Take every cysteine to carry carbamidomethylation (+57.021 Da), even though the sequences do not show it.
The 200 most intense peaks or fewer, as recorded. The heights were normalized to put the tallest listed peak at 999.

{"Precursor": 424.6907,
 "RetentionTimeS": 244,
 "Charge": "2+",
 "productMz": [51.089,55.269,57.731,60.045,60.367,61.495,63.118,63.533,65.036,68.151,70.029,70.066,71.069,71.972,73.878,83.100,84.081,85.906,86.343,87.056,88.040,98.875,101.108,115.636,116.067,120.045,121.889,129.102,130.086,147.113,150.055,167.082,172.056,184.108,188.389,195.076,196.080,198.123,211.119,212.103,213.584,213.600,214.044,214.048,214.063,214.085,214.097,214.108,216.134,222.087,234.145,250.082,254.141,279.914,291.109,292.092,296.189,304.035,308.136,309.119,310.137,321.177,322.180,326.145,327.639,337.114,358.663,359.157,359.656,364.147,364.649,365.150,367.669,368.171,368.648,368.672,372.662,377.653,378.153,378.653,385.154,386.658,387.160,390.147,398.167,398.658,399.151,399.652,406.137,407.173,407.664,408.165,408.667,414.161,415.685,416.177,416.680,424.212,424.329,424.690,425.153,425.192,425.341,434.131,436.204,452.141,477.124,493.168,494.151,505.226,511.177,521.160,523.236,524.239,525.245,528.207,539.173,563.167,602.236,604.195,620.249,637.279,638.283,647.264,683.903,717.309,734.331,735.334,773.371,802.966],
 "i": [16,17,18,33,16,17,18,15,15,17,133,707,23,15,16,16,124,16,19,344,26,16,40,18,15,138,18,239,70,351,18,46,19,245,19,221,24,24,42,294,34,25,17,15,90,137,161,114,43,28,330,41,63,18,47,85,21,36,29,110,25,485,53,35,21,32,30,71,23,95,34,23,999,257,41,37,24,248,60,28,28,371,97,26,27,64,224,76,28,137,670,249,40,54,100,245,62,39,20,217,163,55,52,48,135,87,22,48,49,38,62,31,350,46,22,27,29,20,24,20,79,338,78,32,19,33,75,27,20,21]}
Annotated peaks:
367.669: y7(2+)
70.066: immonium P
321.177: y3
147.113: y1
523.236: y5
87.056: a1
637.279: y6
234.145: y2
212.103: b2
368.171: y7(2+) 13C
416.177: parent-NH3(2+)
184.108: a2
129.102: y1-H2O
195.076: b2-NH3
424.690: parent(2+)
436.204: y4
84.081: immonium K-NH3
309.119: b3-NH3
415.685: parent-H2O(2+)
620.249: y6-NH3
638.283: y6 13C
734.331: y7
359.157: y7-NH3(2+)
130.086: y1-NH3
416.680: parent-NH3(2+) 13C
511.177: b5-NH3
425.192: parent(2+) 13C
414.161: internal PNSD
322.180: y3 13C
524.239: y5 13C
216.134: y2-H2O
101.108: immonium K
505.226: y5-H2O
368.672: y7(2+) 13C2
326.145: b3
717.309: y7-NH3
60.045: immonium S
358.663: y7-H2O(2+)
308.136: b3-H2O
528.207: b5
735.334: y7 13C
88.040: immonium D
310.137: y6-H2O(2+)
196.080: b2-NH3 13C
359.656: y7-NH3(2+) 13C
71.069: immonium P 13C
525.245: y5 13C2
Leading candidate: NPNSDSSK (confident)
Mods: none; Formula: C32H53N11O16; Theoretical neutral mass: 847.3672 Da; Explained intensity: 59%; Cleavages seen: 7 of 7; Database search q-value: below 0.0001; Source protein: phosphopyruvate hydratase (CNAG_03072, J9VGV0)

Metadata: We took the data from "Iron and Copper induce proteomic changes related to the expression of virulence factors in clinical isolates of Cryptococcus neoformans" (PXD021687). The sample is from Cryptococcus neoformans VNI. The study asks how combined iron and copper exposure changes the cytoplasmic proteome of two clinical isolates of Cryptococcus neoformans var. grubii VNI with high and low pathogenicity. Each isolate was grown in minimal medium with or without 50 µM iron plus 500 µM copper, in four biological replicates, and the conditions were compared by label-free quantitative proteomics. Sample conditions: strain: clinical isolate 2807 (VNI); material: cytoplasmic protein extract of yeast cells; medium: minimal medium. Digest: trypsin. The mass spectrometer used for acquisition was Q Exactive HF.